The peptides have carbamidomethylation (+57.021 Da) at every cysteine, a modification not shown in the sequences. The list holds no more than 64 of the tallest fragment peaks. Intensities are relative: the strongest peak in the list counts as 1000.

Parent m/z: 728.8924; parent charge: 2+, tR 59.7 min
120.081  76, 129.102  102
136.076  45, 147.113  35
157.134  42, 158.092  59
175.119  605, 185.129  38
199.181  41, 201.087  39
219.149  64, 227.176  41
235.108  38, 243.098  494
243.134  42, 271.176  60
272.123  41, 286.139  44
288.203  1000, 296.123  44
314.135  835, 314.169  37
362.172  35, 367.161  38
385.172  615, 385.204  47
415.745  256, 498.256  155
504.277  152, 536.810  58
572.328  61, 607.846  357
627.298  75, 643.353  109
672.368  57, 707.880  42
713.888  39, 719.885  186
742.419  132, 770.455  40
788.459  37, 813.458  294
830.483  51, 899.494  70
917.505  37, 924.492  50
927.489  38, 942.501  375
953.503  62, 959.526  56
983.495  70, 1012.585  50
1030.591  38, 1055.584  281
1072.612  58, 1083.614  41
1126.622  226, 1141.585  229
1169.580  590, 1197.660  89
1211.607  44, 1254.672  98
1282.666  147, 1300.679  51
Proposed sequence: [+42.0106]-AEAALEAVRSELR [99%]
Modified residues: acetylation on the N-terminus; Chemical formula: C61H105N19O22; Calculated monoisotopic mass: 1455.7682 Da; Precursor error: +1.4 ppm; Intensity explained: 87%; Backbone bonds with an ion: 9 of 12; Neutral mass: 1455.770 Da
Matched peaks: {"175.119": "y1 +R", "288.203": "y2 +L", "504.277": "y4 +SE", "830.483": "y7 +AVR", "415.745": "y7++", "959.526": "y8 +E", "1072.612": "y9 +L", "536.810": "y9++", "572.328": "y10++ +A", "607.846": "y11++ +A", "672.368": "y12++ +E", "243.098": "b2 +[+42.0106]-AE", "314.135": "b3 +A", "385.172": "b4 +A", "498.256": "b5 +L", "627.298": "b6 +E", "953.503": "b9 +AVR", "1169.580": "b11 +SE", "1282.666": "b12 +L", "158.092": "y1-NH3", "271.176": "y2-NH3", "643.353": "y5-NH3", "742.419": "y6-NH3", "813.458": "y7-NH3", "942.501": "y8-NH3", "1055.584": "y9-NH3", "1126.622": "y10-NH3", "1197.660": "y11-NH3", "296.123": "b3-H2O", "367.161": "b4-H2O", "286.139": "a3", "1141.585": "a11", "1254.672": "a12", "719.885": "parent-H2O++", "157.134": "int AL-CO", "185.129": "int AL", "201.087": "int EA", "243.134": "int LE", "272.123": "int EAA", "314.169": "int ALE"}

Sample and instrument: The biological material was derived from Homo sapiens. Sample conditions: clinical group: histologically normal; time: fetal; material: heart; extract: basic reversed-phase peptide fractionation; method: basic reversed-phase fractionation, LTQ Orbitrap Elite; fraction: 01. The sample was digested using trypsin. Fragmentation by HCD.